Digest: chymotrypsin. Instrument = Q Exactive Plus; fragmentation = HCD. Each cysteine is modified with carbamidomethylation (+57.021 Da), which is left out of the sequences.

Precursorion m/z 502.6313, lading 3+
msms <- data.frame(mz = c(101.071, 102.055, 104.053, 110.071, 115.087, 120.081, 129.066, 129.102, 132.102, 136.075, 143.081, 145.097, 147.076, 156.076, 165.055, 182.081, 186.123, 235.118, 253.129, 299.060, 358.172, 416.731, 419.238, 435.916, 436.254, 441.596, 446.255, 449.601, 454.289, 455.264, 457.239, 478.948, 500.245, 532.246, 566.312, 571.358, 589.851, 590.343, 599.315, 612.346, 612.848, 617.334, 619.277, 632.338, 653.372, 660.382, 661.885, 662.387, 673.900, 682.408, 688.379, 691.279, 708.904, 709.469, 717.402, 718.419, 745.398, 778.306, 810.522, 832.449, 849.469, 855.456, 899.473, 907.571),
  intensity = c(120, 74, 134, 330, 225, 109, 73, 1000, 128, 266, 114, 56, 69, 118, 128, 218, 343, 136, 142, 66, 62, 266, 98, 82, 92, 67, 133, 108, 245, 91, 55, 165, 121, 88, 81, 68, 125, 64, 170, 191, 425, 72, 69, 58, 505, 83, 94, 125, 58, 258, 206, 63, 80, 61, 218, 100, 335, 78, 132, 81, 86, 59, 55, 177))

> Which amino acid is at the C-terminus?
Leucine or isoleucine, L/I.

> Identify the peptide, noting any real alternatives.
AAGKGDVPTKRPPVL (99%)

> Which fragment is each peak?
a2	115.087
y1	132.102
b2	143.081
y8^2+	454.289
b6	500.245
y11^2+	589.851
b7	599.315
y13-NH3^2+	673.900
y13^2+	682.408
y6	709.469
y7	810.522
y8	907.571